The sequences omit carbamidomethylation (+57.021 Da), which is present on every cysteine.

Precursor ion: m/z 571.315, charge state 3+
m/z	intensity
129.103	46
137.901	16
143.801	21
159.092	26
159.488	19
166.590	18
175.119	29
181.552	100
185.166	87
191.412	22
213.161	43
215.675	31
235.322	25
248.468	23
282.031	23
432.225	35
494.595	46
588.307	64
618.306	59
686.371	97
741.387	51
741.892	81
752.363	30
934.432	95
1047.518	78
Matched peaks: 175.119 y1 +R, 432.225 y4 +AAD, 618.306 y5 +W, 934.432 y8 +GCV, 1047.518 y9 +I, 588.307 y10(2+) +K, 686.371 y12(2+) +PV, 213.161 b2 +VL, 741.387 y13-18(2+), 741.892 y13-17(2+), 185.166 a2, 159.092 imm. W
Putative peptide: VLQPVKIGCVWAADR
ID confidence: 99%
Modified residues: only the fixed ones | Theoretical neutral mass: 1710.9239 Da | Cleavages seen: 8 of 14 | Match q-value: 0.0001 | Organism: Homo sapiens | Order not fixed by the main ion series: V1-L2, P4-V5, G8-V10, A12-D14

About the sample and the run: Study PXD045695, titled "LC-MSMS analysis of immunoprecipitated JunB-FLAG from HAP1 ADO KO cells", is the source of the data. The specimen is from Homo sapiens. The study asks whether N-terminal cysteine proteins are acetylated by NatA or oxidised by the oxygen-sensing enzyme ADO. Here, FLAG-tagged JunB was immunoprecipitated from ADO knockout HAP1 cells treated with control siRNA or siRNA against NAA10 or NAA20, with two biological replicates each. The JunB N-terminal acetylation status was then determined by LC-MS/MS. Conditions of this sample: strain: HAP1; material: cells; genotype: ADO knockout, transfected with JUNB-FLAG plasmid; health: chronic myelogenous leukemia derived cell line; treatment: non-targeting control siRNA; dose: 25 nM siRNA; medium: IMDM; extract: JUNB-FLAG immunoprecipitation (Flag-Trap), Arg-C digest. Instrument: Orbitrap Eclipse (fragmentation by HCD).